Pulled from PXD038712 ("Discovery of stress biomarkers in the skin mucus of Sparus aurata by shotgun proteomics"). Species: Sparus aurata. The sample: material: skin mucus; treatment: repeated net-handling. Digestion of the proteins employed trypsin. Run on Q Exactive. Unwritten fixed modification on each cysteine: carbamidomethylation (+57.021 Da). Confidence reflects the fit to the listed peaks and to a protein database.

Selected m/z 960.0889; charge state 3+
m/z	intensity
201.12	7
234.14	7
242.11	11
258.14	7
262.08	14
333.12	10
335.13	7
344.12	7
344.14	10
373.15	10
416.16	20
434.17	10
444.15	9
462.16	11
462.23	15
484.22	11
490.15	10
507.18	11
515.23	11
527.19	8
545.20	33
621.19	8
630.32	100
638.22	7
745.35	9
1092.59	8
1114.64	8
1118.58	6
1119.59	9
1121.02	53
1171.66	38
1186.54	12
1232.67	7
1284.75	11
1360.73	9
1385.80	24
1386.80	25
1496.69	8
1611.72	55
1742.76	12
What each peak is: 462.23 y3+ +WEK, 630.32 y5+ +PA, 745.35 y6+ +D, 1121.02 y18++, 1186.54 y19++ +M, 344.12 b4+, 507.18 b5+ +Y, 638.22 b6+ +M, 258.14 y2-H2O+, 490.15 b5-NH3+, 621.19 b6-NH3+, 335.13 internal-GNY, 484.22 internal-PAWE
Call: GDGNYMPQEDDWDRDLLLDPAWEK
Reliability: probable
Other possibilities: none
Elemental formula: C126H180N32O44S; Error: -3.6 ppm; Intensity explained: 40%; Bonds covered: 6 of 23; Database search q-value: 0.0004; Neutral mass: 2877.245 Da; Specificity: one end was not made by the enzyme; Residues whose order the peaks leave open: G1-N4, P7-L18, P20-A21, W22-K24